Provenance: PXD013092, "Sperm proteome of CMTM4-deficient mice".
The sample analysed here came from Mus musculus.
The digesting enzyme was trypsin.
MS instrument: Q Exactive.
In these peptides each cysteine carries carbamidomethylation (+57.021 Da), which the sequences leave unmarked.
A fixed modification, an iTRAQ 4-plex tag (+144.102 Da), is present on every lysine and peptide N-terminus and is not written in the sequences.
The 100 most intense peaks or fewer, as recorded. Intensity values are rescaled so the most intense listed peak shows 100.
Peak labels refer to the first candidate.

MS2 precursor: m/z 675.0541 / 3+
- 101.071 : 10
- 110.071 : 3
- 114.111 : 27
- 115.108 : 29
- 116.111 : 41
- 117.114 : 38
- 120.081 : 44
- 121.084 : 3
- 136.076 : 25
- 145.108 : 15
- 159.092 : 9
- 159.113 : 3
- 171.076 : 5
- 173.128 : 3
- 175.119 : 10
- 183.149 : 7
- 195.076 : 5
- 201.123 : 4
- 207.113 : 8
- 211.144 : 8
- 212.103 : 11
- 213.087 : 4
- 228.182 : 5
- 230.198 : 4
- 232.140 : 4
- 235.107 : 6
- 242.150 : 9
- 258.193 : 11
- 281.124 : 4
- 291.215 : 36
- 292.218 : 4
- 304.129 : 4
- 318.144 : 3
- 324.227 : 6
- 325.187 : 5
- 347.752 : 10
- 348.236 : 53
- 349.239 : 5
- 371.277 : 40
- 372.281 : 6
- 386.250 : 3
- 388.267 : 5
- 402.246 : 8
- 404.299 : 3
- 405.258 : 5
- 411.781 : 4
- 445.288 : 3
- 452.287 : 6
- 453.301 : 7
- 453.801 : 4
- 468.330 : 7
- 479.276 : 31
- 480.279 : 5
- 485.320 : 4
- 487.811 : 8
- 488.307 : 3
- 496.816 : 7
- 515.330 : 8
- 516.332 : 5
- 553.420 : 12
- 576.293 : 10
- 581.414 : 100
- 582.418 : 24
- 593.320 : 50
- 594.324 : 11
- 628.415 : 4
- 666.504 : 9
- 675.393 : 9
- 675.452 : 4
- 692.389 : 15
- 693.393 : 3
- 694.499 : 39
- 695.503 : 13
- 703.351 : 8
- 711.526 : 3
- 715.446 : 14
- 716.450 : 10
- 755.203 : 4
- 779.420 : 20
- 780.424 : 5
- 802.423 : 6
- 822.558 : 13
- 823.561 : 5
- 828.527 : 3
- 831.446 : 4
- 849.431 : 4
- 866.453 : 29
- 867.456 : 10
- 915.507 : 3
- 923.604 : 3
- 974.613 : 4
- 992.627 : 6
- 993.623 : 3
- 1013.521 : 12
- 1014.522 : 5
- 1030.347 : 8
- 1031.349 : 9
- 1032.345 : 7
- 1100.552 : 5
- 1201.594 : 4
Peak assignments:
* 291.22 = y1
* 348.24 = y2
* 479.28 = y3
* 593.32 = y4
* 692.39 = y5
* 779.42 = y6
* 866.45 = y7
* 1013.52 = y8
* 1100.55 = y9
* 1201.59 = y10
* 258.19 = b1
* 371.28 = b2
* 468.33 = b3
* 581.41 = b4
* 694.50 = b5
* 822.56 = b6
* 923.60 = b7
* 576.29 = y4-NH3
* 849.43 = y7-NH3
* 992.63 = b8-H2O
* 230.20 = a1
* 553.42 = a4
* 666.50 = a5
* 183.15 = LP-CO internal
* 207.11 = SF-CO internal
* 211.14 = LP internal
* 235.11 = SF internal
* 242.15 = LQ internal
* 324.23 = LPL internal
* 452.29 = PLLQ internal
* 101.07 = immonium Q
* 120.08 = immonium F
* 145.11 = tag ion
* 114.11 = reporter
* 115.11 = reporter
* 116.11 = reporter
* 117.11 = reporter
* 121.08 = immonium F isotope
* 292.22 = y1 isotope
* 349.24 = y2 isotope
* 372.28 = b2 isotope
* 480.28 = y3 isotope
* 582.42 = b4 isotope
* 594.32 = y4 isotope
* 693.39 = y5 isotope
* 695.50 = b5 isotope
* 780.42 = y6 isotope
* 823.56 = b6 isotope
* 867.46 = y7 isotope
* 993.62 = b8-H2O isotope
* 1014.52 = y8 isotope
Putative peptide: LLPLLQTSFSSVNMGK
How sure: very high, 99%
Competing matches: n/a
PTMs: only the fixed ones
Chemical formula: C86[13C]6H155N21[15N]2O25S
Calculated monoisotopic mass: 2022.1427 Da
Share of listed intensity explained: 74%
Backbone bonds with an ion: 15 of 15
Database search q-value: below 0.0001
Protein: Mitochondria-eating protein (Spata18, Q0P557)
Residues: 78-93
Taxon: Mus musculus
Observed mass: 2022.140 Da
Order taken from the database: none